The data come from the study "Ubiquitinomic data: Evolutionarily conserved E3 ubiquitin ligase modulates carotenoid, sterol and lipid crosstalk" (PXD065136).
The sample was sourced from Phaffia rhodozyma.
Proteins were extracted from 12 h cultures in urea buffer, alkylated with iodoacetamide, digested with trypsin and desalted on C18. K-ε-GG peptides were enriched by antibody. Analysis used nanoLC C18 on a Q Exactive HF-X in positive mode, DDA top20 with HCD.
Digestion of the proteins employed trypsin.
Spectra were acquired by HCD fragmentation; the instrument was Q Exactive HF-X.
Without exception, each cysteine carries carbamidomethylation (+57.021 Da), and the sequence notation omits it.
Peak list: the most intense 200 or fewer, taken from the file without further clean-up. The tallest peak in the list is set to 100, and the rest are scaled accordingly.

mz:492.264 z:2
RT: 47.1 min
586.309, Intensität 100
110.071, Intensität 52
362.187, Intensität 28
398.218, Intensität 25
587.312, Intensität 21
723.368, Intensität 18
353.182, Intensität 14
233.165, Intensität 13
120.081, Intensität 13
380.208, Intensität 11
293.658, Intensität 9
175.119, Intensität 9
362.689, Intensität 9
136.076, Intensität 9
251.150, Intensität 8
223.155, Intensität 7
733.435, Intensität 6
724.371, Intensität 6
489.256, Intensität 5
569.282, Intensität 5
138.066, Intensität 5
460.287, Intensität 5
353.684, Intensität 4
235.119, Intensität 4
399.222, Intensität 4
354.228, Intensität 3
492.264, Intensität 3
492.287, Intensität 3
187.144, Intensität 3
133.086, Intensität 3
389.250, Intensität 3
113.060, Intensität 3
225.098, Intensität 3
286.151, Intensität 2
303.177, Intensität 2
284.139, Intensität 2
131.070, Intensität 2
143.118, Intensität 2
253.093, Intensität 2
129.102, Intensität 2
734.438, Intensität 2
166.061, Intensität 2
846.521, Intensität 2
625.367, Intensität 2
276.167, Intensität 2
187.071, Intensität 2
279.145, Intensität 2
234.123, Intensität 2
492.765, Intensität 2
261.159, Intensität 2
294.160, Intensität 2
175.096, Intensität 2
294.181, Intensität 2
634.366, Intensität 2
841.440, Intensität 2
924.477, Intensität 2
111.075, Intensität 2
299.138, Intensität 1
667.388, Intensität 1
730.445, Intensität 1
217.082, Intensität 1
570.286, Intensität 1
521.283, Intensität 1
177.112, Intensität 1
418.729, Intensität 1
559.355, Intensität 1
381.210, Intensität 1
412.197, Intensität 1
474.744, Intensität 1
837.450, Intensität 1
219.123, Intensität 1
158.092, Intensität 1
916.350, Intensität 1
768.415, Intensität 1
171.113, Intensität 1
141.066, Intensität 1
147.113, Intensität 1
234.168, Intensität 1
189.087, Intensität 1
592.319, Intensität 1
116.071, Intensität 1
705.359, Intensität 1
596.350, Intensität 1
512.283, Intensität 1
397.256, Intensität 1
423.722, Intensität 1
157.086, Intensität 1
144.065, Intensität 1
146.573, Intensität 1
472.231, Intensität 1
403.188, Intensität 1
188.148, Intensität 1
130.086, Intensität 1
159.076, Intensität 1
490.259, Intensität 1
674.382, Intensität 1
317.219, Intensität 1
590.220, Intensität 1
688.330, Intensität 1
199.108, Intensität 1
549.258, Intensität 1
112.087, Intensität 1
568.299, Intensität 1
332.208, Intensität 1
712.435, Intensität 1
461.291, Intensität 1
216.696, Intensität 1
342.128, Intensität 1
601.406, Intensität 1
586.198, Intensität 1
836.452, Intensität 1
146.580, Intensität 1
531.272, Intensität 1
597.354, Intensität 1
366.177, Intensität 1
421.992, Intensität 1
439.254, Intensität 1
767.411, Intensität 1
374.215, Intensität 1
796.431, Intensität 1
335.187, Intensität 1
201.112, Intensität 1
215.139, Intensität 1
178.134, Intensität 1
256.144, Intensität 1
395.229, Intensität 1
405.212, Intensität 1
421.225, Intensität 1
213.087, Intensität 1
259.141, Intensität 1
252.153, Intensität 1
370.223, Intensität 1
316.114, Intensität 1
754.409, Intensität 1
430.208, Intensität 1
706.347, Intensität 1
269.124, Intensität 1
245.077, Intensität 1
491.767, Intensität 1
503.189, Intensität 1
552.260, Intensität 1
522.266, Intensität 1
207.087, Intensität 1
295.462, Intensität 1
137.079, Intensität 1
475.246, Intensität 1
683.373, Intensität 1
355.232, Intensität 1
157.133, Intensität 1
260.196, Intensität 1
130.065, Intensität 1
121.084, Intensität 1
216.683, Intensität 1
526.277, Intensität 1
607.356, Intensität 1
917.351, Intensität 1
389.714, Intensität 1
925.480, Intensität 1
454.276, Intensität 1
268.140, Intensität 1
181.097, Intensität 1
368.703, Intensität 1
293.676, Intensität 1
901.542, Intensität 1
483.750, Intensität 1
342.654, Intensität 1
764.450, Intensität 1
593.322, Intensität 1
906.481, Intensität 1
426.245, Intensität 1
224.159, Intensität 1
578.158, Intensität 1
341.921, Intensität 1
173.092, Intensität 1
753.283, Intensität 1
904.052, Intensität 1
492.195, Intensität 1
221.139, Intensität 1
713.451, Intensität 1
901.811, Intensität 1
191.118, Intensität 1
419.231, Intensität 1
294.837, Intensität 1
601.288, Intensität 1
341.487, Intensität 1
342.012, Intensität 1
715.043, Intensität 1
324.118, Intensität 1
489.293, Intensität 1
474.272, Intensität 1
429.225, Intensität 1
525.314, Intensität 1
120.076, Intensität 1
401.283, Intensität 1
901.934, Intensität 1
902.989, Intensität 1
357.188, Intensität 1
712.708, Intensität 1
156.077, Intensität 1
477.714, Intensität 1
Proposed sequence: FLHPWQR (99%)
Intensity explained: 67% | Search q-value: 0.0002 | Source protein: BAR domain-containing family (A0A0F7SNC3) | Species: Phaffia rhodozyma | Neutral mass: 982.513 Da | Order not shown by the fragments: none
Marked peaks:
110.071,imm H
111.075,imm H M+1
112.087,imm R-NH3
120.081,imm F
121.084,imm F M+1
158.092,y1-NH3
175.119,y1
223.155,int(LH-CO)
224.159,int(LH-CO) M+1
233.165,a2
234.168,a2 M+1
235.119,int(HP)
251.150,int(LH)
252.153,int(LH) M+1
256.144,int(PW-CO)
261.159,b2
284.139,int(PW)
286.151,y2-NH3
293.658,y4++
294.160,y4++ M+1
303.177,y2
362.187,y5++
362.689,y5++ M+1
370.223,a3
380.208,b3-H2O
381.210,b3-H2O M+1
398.218,b3
399.222,b3 M+1
405.212,b6++
412.197,int(PWQ)
418.729,y6++
419.231,y6++ M+1
472.231,y3-NH3
483.750,precursor-NH3++
489.256,y3
490.259,y3 M+1
492.264,precursor++
492.765,precursor++ M+1
549.258,int(HPWQ)
568.299,y4-H2O
569.282,y4-NH3
570.286,y4-NH3 M+1
586.309,y4
587.312,y4 M+1
706.347,y5-NH3
723.368,y5
724.371,y5 M+1
836.452,y6